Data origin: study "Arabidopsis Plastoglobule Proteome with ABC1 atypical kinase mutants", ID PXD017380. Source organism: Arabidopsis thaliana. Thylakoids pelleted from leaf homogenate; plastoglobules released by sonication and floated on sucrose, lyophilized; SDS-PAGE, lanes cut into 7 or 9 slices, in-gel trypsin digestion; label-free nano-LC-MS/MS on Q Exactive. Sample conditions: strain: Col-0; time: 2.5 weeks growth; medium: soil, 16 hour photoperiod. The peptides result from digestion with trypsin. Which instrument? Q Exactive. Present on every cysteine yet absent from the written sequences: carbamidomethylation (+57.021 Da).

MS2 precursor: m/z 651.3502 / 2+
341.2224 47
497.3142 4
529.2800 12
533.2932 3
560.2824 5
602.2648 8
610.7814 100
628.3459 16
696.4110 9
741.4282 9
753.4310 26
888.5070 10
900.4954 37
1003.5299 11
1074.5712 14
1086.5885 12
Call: LNADFLVASSHK (confidence 0.99)
Modified residues: none
Theoretical neutral mass: 1300.6776 Da
Backbone bonds with an ion: 6 of 11
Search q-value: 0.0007
Protein: Cysteine desulfurase 1, chloroplastic (NFS2, Q93WX6)
Protein positions: 264-275
Measured neutral mass: 1300.686 Da
Order taken from the database: L1-N2, A8-K12
Peak labels:
* 529.28 = y5
* 628.35 = y6
* 741.43 = y7
* 888.51 = y8
* 1003.53 = y9
* 1074.57 = y10